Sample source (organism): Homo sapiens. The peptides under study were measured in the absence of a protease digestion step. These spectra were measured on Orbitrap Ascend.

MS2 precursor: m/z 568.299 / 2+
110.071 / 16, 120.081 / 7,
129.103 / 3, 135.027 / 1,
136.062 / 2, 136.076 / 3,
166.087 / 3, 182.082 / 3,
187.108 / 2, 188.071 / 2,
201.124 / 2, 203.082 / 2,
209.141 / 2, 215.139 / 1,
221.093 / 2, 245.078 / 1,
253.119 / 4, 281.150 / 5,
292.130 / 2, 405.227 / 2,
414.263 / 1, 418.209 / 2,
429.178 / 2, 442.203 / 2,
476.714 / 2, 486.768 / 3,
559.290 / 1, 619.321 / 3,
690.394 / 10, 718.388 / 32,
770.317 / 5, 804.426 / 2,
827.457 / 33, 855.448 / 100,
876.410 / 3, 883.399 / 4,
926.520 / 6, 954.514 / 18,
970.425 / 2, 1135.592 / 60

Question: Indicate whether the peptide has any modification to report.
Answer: No, nothing to report.

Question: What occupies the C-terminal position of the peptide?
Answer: Y = tyrosine.

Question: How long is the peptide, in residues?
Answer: 9 residues in total.

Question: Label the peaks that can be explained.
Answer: b7 (855.448), p (1135.592), a7 (827.457), b6 (718.388), b8 (954.514), H immonium (110.071), a6 (690.394), F immonium (120.081), a8 (926.520), y2 (281.150), Y immonium (136.076), y1 (182.082), b5 (619.321), y3 (418.209), TV internal (201.124), p-H2O++ (559.290)

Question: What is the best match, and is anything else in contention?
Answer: DTVRFVHVY (confidence 99%)

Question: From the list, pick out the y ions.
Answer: y1, y2 and y3.

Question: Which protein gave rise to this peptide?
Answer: DnaJ homolog subfamily C member 16 (DNAJC16, Q9Y2G8), residues 415 to 423.